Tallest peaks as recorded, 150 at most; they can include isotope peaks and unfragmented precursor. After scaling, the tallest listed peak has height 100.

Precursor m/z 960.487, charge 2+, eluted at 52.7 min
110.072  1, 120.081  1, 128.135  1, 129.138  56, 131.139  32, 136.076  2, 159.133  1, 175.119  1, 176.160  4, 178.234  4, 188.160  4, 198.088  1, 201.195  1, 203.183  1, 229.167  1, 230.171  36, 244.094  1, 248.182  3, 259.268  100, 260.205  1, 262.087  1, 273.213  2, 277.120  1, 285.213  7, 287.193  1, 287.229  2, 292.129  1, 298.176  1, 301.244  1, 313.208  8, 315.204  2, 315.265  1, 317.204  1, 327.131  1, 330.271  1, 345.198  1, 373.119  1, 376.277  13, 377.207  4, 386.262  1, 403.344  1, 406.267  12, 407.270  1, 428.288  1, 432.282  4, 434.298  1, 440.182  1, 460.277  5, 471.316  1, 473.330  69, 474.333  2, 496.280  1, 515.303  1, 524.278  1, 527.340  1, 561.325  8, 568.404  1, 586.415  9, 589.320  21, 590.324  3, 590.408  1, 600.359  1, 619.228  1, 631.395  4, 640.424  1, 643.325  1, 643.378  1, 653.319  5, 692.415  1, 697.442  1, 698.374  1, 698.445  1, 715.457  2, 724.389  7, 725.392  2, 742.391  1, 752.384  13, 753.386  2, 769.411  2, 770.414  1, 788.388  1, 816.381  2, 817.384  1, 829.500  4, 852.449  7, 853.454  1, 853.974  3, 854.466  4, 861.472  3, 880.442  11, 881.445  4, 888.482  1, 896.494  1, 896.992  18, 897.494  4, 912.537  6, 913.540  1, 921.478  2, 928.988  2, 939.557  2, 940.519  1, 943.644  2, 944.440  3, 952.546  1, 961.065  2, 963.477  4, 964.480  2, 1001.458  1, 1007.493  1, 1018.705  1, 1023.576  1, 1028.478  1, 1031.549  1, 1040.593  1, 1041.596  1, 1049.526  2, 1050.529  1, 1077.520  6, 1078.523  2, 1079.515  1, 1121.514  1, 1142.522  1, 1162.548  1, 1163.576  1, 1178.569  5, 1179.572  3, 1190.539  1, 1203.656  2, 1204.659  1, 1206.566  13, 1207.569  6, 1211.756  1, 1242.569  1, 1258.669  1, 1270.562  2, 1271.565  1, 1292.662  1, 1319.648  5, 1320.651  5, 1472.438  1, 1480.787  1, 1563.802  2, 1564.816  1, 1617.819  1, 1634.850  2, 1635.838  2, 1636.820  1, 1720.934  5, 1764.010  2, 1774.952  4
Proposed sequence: (tmt)-M(ox)FEYQM(ox)NELPK(tmt)
Estimated probability: 0.99
Runners-up: none close
Formula: C80[13C]8H136N16[15N]2O25S2 | Backbone bonds with an ion: 10 of 10 | Protein: AB hydrolase superfamily protein YisY (yisY, O06734) | Neutral mass: 1918.959 Da | Order not fixed by the main ion series: none
Labelled peaks: imm(F) (120.081), reporter ion (128.135), reporter ion (129.138), reporter ion (131.139), imm(Y) (136.076), cleaved tag (230.171), y1 (376.277), b1 (377.207), internal FEY (440.182), b2-64 (460.277), y2 (473.330), y2+i (474.333), a2 (496.280), b2 (524.278), y3-18 (568.404), y3 (586.415), b3-64 (589.320), b3-64+i (590.324), b3 (653.319), y4-18 (697.442), y4-18+i (698.445), y4 (715.457), b4-64 (752.384), b4-64+i (753.386), a4 (788.388), b4 (816.381), b4+i (817.384), y5 (829.500), b5-64 (880.442), b5-64+i (881.445), y6-64 (912.537), y6-64+i (913.540), b5 (944.440), y7-64 (1040.593), y7-64+i (1041.596), y8-64 (1203.656), y8-64+i (1204.659), b8-64 (1270.562), b8-64+i (1271.565)

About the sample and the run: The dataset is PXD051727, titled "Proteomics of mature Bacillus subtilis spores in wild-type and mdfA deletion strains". The sample derives from Bacillus subtilis PY79. Conditions of this sample: strain: PY79; material: mature spores; extract: high pH reversed-phase peptide fraction; fraction: 4. Proteins were cut into peptides with trypsin. Spectra from Orbitrap Fusion.